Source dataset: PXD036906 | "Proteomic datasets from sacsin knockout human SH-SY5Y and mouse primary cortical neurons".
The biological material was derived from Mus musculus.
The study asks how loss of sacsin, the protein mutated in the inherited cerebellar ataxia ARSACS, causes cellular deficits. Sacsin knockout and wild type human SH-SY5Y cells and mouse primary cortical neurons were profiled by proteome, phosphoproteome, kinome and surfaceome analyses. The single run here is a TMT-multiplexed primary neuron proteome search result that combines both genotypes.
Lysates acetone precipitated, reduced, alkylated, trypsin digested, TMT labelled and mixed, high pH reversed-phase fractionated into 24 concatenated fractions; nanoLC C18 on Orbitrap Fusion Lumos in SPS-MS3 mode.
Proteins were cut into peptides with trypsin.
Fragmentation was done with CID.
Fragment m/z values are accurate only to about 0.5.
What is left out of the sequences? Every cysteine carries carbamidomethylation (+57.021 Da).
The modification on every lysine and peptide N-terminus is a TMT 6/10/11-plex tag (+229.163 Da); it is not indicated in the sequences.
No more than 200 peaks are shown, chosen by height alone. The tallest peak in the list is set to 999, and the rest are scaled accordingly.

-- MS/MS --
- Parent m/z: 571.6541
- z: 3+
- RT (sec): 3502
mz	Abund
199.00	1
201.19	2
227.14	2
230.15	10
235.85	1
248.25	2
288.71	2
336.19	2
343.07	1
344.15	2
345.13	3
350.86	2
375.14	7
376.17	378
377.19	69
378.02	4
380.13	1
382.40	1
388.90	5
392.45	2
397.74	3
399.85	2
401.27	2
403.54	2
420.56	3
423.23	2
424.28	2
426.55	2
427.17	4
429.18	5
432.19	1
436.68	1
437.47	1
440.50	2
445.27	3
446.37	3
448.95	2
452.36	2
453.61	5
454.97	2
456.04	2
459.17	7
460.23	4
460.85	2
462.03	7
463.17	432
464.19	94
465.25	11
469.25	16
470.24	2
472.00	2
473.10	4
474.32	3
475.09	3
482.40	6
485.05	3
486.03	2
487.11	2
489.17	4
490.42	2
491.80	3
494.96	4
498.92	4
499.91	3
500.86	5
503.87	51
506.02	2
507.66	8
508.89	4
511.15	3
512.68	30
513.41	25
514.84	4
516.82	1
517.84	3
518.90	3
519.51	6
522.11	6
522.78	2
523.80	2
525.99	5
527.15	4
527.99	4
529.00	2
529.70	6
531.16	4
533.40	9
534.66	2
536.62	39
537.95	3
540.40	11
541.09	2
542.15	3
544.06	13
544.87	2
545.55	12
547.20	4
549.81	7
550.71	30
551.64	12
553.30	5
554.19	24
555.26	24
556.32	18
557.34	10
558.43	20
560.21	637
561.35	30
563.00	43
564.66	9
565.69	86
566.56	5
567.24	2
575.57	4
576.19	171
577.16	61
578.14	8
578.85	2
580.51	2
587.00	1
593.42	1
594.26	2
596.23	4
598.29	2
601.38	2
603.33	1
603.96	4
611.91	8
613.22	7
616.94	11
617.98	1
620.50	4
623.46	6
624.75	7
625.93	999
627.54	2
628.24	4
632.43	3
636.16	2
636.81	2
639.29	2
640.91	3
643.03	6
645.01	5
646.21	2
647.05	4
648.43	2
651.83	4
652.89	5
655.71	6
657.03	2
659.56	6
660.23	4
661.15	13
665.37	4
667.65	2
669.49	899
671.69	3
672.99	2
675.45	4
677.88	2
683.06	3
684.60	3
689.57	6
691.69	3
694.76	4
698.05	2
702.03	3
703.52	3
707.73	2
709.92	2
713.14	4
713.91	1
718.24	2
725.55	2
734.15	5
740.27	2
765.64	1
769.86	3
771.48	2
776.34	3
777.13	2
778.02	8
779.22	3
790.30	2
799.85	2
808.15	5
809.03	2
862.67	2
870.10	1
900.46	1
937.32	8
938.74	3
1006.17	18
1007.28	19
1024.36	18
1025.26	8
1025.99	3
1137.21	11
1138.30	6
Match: QASEYESLISK
Certainty: fairly high
Modified residues: only the fixed ones
Calculated mass: 1711.9398 Da
Precursor error: +0.4 ppm
Intensity explained: 80%
Neutral mass: 1711.940 Da
Identified fragments: y1 = 376.17, y1 isotope = 377.19, y2 = 463.17, y2 isotope = 464.19, b7-H2O++ = 503.87, b7++ = 512.68, y3-H2O = 558.43, b8-H2O++ = 560.21, prec-H2O+++ = 565.69, y3 = 576.19, y3 isotope = 577.16, b9++ = 625.93, b10++ = 669.49